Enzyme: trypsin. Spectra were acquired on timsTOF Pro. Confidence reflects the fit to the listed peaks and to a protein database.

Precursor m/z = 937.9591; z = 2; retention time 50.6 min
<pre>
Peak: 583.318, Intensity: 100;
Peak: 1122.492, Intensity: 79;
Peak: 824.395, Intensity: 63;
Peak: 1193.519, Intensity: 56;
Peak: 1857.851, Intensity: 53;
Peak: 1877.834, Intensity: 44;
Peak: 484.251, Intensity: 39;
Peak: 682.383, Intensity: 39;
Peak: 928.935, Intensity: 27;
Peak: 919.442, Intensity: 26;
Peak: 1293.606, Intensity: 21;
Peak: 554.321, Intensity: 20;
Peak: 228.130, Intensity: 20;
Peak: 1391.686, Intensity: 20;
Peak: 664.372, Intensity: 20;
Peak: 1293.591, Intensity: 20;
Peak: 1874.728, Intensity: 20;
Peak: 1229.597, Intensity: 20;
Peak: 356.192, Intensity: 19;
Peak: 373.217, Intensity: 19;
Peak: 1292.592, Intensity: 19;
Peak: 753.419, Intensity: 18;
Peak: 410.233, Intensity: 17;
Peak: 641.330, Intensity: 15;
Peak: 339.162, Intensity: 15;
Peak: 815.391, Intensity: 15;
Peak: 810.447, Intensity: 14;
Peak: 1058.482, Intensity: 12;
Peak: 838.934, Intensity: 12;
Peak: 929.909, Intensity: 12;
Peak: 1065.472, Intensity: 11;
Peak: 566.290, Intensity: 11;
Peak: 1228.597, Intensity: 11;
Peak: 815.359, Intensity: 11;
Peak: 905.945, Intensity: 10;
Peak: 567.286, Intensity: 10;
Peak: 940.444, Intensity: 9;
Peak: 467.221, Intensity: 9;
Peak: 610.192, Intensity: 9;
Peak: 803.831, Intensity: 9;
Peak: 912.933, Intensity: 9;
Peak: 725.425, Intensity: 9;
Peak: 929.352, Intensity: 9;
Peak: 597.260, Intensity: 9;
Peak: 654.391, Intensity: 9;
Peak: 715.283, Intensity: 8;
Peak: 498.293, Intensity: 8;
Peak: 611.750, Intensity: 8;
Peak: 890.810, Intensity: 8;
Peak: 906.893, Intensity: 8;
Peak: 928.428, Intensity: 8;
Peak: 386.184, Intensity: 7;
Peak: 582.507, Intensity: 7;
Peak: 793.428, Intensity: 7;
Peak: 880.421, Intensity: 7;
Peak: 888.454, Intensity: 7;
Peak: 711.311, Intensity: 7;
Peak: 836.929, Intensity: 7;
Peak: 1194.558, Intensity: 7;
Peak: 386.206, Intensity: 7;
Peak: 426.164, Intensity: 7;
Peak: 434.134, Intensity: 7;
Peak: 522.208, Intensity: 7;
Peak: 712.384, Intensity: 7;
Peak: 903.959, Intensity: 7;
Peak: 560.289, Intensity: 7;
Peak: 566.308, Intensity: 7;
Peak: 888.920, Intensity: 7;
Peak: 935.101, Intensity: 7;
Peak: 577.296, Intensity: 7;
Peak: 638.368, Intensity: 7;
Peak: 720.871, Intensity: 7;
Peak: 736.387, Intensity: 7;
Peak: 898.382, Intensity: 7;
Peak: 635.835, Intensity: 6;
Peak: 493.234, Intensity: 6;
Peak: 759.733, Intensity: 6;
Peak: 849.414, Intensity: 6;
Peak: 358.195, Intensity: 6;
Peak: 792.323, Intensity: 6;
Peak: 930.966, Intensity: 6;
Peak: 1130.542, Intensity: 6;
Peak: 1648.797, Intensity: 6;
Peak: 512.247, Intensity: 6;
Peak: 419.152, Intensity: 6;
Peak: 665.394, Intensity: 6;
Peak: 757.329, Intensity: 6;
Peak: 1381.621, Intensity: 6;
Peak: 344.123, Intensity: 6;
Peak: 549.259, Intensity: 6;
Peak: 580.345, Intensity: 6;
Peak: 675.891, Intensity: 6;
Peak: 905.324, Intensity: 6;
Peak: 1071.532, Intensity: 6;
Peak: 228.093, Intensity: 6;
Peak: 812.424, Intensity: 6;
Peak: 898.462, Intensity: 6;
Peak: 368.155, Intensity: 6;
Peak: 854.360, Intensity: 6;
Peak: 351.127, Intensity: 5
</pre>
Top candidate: VQQQVVAGM(ox)NYM(ox)FTVK 0.99
Molecular formula: C82H131N21O25S2 | Monoisotopic mass: 1873.9066 Da | Error: -1.6 ppm | Explained intensity: 50% | Order not shown by the fragments: V1-Q2, M9-N10, F13-K16
Ions assigned:
- b2, 228.130
- b3-NH3, 339.162
- b3, 356.192
- b4-NH3, 467.221
- b4, 484.251
- b5-NH3, 566.290
- b5, 583.318
- y10^2, 597.260
- y5, 641.330
- a6, 654.391
- b6-H2O, 664.372
- b6, 682.383
- a7, 725.425
- b7-NH3, 736.387
- b7, 753.419
- b8-NH3, 793.428
- b8, 810.447
- y14-H2O^2, 815.391
- y14^2, 824.395
- b9-NH3, 940.444
- y8, 1065.472
- b10, 1071.532
- y9, 1122.492
- y10, 1193.519
- y11-CH4SO, 1228.597
- y11, 1292.592
- y11 isotope, 1293.591
- y11 isotope, 1293.606
- b12, 1381.621
- y12, 1391.686